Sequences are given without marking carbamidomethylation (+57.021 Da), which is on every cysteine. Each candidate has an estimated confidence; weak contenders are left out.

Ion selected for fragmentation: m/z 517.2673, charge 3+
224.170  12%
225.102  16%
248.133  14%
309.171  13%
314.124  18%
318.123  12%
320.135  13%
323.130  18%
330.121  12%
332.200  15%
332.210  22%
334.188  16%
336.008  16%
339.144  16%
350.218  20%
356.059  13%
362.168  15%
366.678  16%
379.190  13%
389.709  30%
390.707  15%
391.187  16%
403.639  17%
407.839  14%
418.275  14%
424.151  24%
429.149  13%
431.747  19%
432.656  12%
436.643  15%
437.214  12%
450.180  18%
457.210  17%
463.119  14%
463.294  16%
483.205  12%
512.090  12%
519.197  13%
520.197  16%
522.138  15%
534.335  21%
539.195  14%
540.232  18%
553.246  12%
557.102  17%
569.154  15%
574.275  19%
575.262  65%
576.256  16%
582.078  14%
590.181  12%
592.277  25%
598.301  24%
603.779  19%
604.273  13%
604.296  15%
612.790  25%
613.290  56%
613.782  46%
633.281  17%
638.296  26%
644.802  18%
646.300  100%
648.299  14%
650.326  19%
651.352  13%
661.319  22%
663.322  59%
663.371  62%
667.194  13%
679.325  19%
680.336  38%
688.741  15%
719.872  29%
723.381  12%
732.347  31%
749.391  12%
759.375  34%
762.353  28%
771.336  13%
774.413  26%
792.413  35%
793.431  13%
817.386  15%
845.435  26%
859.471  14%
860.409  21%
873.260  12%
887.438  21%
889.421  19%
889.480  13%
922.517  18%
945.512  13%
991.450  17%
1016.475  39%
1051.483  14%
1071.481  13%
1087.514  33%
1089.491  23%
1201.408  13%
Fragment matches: 646.30 -> y5-NH3+; 575.26 -> y4-NH3+; 663.37 -> b6+; 663.32 -> y5+; 1016.48 -> y8+; 759.38 -> y6-NH3+; 1087.51 -> y9+; 774.41 -> b7+; 592.28 -> y4+; 612.79 -> y10++; 534.34 -> b5+; 887.44 -> y7+; 350.22 -> internal IVH; 574.28 -> y4-H2O+; 603.78 -> y10-H2O++; 463.29 -> b4+; 604.27 -> y10-NH3++; 437.21 -> internal VHAE
Call: LIVHAEE(-h2o)LAQMWK
Posterior probability: 0.85
Modifications: dehydration on E7
Elemental formula: C72H112N18O18S
Theoretical neutral mass: 1548.8123 Da
Precursor error: -20.7 ppm
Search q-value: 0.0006
Neutral mass: 1548.780 Da
Order not fixed by the main ion series: L1-V3, Q10-K13

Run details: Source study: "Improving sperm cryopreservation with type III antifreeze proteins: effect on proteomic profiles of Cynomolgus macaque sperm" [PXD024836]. Sample details: organism: Macaca fascicularis; material: sperm. Protease: trypsin. Analysis was carried out on timsTOF Pro.